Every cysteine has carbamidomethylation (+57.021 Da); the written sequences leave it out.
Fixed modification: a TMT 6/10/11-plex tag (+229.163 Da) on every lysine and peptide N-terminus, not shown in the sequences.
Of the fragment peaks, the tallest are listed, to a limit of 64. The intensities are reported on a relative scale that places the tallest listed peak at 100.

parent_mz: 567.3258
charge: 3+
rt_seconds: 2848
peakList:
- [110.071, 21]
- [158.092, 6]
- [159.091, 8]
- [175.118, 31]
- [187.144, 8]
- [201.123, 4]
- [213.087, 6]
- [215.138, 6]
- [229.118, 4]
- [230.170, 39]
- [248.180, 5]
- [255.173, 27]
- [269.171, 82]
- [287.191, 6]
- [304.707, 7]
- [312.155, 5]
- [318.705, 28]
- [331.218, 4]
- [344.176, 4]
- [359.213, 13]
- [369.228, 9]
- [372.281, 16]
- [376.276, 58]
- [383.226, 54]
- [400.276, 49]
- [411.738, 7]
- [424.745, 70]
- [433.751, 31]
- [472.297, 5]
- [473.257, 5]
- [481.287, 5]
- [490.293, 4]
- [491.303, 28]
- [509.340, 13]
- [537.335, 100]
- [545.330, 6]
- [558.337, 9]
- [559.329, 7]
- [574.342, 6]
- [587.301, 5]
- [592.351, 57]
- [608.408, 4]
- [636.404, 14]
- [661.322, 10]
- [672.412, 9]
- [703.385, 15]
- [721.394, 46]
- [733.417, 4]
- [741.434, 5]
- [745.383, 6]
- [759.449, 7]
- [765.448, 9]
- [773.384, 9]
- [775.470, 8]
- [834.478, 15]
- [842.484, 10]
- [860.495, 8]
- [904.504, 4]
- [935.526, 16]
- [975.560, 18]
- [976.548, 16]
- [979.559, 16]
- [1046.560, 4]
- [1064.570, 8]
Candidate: GIHVETLETDK
Estimated probability: 0.99
Chemical formula: C69[13C]8H128N16[15N]2O24; Share of listed intensity explained: 73%; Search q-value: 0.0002; From protein: Poly(A)-specific ribonuclease PARN (Parn, Q8VDG3); Position in protein: 217-227; Neutral mass: 1698.956 Da; Order not fixed by the main ion series: none
Fragment matches: 110.07 -> imm. H, 187.14 -> TL-CO internal, 201.12 -> VE-CO internal, 215.14 -> TL internal, 229.12 -> VE internal, 230.17 -> tag ion, 269.17 -> b3²⁺, 287.19 -> b1, 318.71 -> b4²⁺, 372.28 -> a2, 376.28 -> y1, 383.23 -> b5²⁺, 400.28 -> b2, 424.75 -> b6-H2O²⁺, 433.75 -> b6²⁺, 481.29 -> b7-H2O²⁺, 490.29 -> b7²⁺, 491.30 -> y2, 509.34 -> a3, 537.34 -> b3, 574.34 -> y3-H2O, 592.35 -> y3, 608.41 -> a4, 636.40 -> b4, 703.39 -> y4-H2O, 721.39 -> y4, 765.45 -> b5, 834.48 -> y5, 935.53 -> y6, 1046.56 -> y7-H2O, 1064.57 -> y7

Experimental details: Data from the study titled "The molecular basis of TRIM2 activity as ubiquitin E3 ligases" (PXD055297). The study's record names Homo sapiens and Mus musculus. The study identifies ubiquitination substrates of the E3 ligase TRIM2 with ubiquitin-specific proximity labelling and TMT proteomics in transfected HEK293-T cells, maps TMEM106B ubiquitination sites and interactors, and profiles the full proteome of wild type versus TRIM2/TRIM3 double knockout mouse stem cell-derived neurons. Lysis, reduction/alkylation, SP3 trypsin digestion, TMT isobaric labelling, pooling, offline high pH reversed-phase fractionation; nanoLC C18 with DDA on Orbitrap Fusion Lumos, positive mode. Recorded for this sample: method: TMT isobaric labelling, high pH reversed-phase fractionation, nanoLC-MS/MS DDA; fraction: fraction 10. Enzyme: trypsin. Fragmentation was carried out by HCD.